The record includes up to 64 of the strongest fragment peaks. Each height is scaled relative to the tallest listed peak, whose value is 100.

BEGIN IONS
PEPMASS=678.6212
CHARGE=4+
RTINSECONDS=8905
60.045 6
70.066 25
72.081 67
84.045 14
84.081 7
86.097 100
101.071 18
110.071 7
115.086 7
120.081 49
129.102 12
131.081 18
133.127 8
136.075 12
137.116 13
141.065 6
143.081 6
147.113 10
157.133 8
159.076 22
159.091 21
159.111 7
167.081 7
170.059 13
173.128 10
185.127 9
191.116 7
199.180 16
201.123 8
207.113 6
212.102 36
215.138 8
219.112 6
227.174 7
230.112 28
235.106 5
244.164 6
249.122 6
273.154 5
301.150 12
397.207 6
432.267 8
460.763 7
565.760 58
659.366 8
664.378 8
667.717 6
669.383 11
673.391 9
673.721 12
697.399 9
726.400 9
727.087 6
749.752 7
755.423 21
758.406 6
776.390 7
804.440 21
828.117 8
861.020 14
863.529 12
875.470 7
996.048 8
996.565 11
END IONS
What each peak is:
mz,ion
147.113,y1 +K
460.763,y8^2
996.048,y18^2
664.378,y18^3
697.399,y19^3 +V
726.400,y20^3 +S
755.423,y21^3 +S
804.440,y22^3 +F
828.117,y23^3 +A
159.076,b2 +AS
230.112,b3 +A
301.150,b4 +A
673.721,b20^3
129.102,y1-H2O
141.065,b2-H2O
212.102,b3-H2O
131.081,a2
273.154,a4
115.086,internal-AA-CO
143.081,internal-AA
191.116,internal-AF-CO
207.113,internal-FS-CO
215.138,internal-IT
219.112,internal-AF
235.106,internal-FS
249.122,internal-TF
60.045,Imm-S
70.066,Imm-P
72.081,Imm-V
84.045,Imm-E-H2O
84.081,Imm-K-NH3
86.097,Imm-L/I
120.081,Imm-F
Leading candidate: ASAAFSSVGSVITKKLEDVKNSPTFK
Probability correct: 0.90
PTMs: none | Calculated mass: 2710.4541 Da | Error: +0.6 ppm | Bonds covered: 10 of 25 | Species: Homo sapiens | Neutral mass: 2710.456 Da | Order taken from the database: A1-S2, G9-D18, V19-K20, N21-F25

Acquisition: Taxon: Homo sapiens. The sample: strain: U2OS; material: cells; method: SILAC labelling, Q Exactive. enzyme=trypsin. Spectra were acquired by HCD fragmentation.